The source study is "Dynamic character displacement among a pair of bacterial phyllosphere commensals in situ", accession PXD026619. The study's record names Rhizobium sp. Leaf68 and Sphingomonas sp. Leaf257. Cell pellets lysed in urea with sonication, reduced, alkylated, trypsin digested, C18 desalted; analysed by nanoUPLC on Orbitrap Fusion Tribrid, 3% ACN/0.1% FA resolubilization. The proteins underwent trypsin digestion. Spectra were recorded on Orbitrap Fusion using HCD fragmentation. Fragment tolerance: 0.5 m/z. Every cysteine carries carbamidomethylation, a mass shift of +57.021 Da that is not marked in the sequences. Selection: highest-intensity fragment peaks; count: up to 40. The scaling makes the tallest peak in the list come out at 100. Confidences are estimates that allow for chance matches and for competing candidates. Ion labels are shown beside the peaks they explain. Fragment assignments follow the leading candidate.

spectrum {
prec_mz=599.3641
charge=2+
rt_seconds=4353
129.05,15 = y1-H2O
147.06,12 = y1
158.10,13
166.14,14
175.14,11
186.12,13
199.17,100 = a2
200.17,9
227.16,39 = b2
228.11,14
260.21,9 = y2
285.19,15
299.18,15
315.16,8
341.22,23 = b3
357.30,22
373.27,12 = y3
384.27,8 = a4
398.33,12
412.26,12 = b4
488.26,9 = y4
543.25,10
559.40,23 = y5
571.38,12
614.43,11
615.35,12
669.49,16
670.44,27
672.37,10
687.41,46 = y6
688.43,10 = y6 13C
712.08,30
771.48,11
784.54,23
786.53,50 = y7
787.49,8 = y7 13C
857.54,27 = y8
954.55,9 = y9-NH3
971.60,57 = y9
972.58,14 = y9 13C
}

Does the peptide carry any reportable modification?
No reportable modification.

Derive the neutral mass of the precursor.
1196.714 Da, where the mass equals 2 times (m/z − 1.00728).

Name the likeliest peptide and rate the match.
LLNAVQADLLK
Reliability: 0.99

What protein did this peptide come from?
Beta-N-acetylglucosaminidase (NS319_12760, A0A147HUR0, Sphingomonas sanguinis), residues 322 to 332 (shared; other genes: 4).

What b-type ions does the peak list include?
b2, b3 and b4.

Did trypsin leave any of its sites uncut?
None.